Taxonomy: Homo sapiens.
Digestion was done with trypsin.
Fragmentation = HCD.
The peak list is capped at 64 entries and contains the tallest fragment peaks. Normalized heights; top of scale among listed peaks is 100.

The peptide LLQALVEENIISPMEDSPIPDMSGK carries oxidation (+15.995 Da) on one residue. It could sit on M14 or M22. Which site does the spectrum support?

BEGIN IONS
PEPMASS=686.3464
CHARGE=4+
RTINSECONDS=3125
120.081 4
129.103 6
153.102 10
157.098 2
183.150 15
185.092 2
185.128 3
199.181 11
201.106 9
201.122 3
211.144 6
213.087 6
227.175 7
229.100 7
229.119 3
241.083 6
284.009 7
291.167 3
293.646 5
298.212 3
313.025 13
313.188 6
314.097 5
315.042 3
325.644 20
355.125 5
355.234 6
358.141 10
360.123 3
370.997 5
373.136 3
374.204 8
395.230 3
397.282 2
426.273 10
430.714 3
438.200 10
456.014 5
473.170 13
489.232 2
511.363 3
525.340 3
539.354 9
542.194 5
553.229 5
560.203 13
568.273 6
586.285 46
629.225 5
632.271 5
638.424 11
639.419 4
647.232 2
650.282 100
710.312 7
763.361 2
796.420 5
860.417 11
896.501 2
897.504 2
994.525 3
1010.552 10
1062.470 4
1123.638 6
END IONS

The peptide is LLQALVEENIISPMEDSPIPDM[Oxidation]SGK; the site is M22. Supporting ion data: y6^2 at 325.644, y6 at 650.282 and y8 at 860.417. Fit: M22, not M14.

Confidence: 99%
What each peak is:
650.282  y6
586.285  y6-CH4SO
325.644  y6^2
183.150  int(PI-CO)
560.203  int(PMEDS)
473.170  int(PMED)
860.417  y8
199.181  a2
638.424  b6
426.273  b4
438.200  y4
358.141  int(PME)
1010.552  b9
539.354  b5
201.106  int(PM-CO)
374.204  y4-CH4SO
710.312  y13^2
227.175  b2
229.100  int(PM)
211.144  int(PI)
313.188  int(LQA)
355.234  b3
1123.638  b10
129.103  y1-H2O
213.087  int(PD)
632.271  y6-H2O
553.229  y5
796.420  y8-CH4SO
355.125  int(EEN-H2O)
293.646  y6-CH4SO^2
1062.470  y10
201.122  int(IS)
360.123  int(PDM[Oxidation])
229.119  int(VE)
291.167  y3
185.128  int(AL)
511.363  a5
395.230  int(SPIP)
430.714  y8^2
373.136  int(EEN)
763.361  y7
489.232  y5-CH4SO
157.098  int(SP-CO)
185.092  int(SP)
897.504  b8 M+1
896.501  b8